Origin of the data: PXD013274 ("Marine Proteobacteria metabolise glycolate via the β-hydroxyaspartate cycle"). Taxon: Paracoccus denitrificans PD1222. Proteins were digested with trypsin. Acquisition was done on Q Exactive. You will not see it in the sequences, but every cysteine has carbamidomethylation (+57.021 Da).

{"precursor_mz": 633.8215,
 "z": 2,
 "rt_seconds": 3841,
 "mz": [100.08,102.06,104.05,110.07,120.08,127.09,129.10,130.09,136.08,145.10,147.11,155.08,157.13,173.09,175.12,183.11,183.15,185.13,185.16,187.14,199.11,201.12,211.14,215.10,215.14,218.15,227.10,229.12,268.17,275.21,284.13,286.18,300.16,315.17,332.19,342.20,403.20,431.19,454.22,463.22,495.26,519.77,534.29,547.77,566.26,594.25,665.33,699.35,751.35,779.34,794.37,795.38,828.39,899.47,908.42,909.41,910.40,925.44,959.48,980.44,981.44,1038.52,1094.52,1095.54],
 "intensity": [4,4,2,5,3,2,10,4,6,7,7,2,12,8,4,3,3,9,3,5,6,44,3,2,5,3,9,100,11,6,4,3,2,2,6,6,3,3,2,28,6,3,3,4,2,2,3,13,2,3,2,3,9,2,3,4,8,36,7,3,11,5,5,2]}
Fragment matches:
imm E: 102.06
imm F: 120.08
y1-18: 129.10
y1-17: 130.09
imm Y: 136.08
y1: 147.11
int(LP-28): 183.15
int(PE-28): 199.11
a2: 201.12
int(LP): 211.14
y2: 218.15
int(PE): 227.10
b2: 229.12
int(PEG): 284.13
y3-17: 315.17
y3: 332.19
b3: 342.20
int(PEGF): 431.19
y8-18^2: 454.22
y8^2: 463.22
y4: 495.26
y9^2: 519.77
int(PEGFY): 594.25
y6: 699.35
y7: 828.39
y8-17: 908.42
y8: 925.44
y9: 1038.52
Candidates, best first: {"VELPEGFYNAK": 0.99}
PTMs: none; Monoisotopic mass: 1265.6292 Da; Share of listed intensity explained: 67%